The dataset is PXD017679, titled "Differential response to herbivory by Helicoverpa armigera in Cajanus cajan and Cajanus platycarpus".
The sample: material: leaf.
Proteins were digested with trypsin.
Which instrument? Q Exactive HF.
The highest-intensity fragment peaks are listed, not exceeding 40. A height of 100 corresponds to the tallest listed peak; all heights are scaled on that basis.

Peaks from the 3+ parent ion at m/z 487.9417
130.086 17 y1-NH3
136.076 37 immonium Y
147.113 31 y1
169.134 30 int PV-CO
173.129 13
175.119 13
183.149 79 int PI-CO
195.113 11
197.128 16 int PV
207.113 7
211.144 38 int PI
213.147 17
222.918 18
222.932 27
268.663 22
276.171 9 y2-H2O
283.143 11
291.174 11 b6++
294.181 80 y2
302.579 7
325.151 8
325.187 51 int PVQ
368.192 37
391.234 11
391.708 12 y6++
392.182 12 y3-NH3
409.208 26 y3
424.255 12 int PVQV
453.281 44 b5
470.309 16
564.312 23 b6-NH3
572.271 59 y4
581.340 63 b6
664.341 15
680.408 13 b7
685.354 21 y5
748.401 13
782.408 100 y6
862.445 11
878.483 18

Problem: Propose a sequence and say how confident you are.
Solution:
  AGKPVQVPIYDFK (confident, 99%)

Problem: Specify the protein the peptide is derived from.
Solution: Uridine-cytidine kinase C (KK1_002994, A0A151SPK0), residues 130 to 142.

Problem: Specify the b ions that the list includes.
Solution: b5, b6 and b7.

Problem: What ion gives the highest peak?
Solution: m/z 782.408 is due to y6, that is, the last 6 residues (PIYDFK), charge 1+.

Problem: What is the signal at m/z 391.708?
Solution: mz=391.708; ion=y6++; description=the last 6 residues (PIYDFK), charge 2+